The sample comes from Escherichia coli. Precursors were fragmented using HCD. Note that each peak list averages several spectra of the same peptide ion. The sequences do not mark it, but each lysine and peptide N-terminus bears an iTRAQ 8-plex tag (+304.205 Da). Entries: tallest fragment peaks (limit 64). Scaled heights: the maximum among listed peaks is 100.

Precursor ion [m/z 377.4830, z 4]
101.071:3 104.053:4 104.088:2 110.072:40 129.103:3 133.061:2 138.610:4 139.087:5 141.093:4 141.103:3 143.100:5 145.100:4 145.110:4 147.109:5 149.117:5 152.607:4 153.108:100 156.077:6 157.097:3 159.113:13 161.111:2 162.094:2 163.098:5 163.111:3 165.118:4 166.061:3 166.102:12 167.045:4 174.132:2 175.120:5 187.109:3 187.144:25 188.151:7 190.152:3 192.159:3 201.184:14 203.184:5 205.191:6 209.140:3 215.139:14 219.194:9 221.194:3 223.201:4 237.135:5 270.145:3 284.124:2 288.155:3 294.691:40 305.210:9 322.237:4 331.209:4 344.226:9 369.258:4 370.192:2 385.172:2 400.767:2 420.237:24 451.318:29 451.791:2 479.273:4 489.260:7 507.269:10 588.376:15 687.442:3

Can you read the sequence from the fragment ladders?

Since the precursor at m/z 377.4830 has charge 4+, its neutral mass is 1505.903 Da.

y series from the C-terminal end, starting value H2O + H+ (19.018):
y1 451.318: +432.300 = K(+304.21)
y2 588.376: +137.058 = H
y3 687.442: +99.066 = V
Subtracting the last y ion from MH+: 819.47 = a gap, not read here

For the b series, read from the N-terminus and start from a proton (1.007):
b1 420.237: +419.230 = D with the terminal +304.21
b2 507.269: +87.032 = S

Given the precursor mass, the b ion at 507.269 and the y ion at 687.442 break bonds that are 313.21 apart: a gap, not read here

The steps fix DS<313.21>VHK, where a mass stands for residues that they leave open.

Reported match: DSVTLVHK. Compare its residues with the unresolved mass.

VTL accounts for the 313.21 gap (calc. 313.200).
The peptide's calculated mass is 1505.903 Da.

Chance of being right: 0.99
Labelled peaks:
110.072 immonium H
270.145 int SVT-H2O
288.155 int SVT
294.691 y2++
305.210 whole tag
344.226 y3++
400.767 y4++
420.237 b1
451.318 y1
479.273 a2
489.260 b2-H2O
507.269 b2
588.376 y2
687.442 y3